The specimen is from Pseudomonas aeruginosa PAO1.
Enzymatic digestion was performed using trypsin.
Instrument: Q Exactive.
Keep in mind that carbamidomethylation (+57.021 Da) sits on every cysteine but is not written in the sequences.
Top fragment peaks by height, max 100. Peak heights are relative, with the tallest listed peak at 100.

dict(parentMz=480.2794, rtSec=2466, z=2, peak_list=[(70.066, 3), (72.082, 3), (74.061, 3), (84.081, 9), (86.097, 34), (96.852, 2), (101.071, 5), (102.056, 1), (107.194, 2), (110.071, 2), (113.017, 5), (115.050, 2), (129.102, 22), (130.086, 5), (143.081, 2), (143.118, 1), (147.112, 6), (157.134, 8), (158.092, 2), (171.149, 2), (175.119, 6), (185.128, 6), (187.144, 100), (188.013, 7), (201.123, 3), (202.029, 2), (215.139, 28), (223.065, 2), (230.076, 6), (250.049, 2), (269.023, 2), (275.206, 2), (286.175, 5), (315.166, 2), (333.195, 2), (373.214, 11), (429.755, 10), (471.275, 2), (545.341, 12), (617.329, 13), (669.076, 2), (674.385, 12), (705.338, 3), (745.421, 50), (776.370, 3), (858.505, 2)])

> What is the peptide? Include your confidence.
TLAEIREK (very strong, 99%)

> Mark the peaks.
147.112 y1, 545.341 y4, 674.385 y5, 745.421 y6, 373.214 y6(2+), 858.505 y7, 429.755 y7(2+), 215.139 b2, 286.175 b3, 129.102 y1-H2O, 130.086 y1-NH3, 74.061 a1, 187.144 a2, 471.275 precursor-H2O(2+), 157.134 LA-CO internal, 185.128 LA internal, 84.081 immonium K-NH3, 86.097 immonium L/I, 102.056 immonium E

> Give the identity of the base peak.
m/z 187.144 is assigned as a2, that is, the first 2 residues (TL), charge 1+, minus CO.

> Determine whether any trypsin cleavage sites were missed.
Yes, 1: after R6.

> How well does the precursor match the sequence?
Theoretical m/z = 480.2796, thus error = -0.5 ppm.

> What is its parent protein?
RNA polymerase-binding transcription factor DksA (dksA, G3XD14), residues 137 to 144.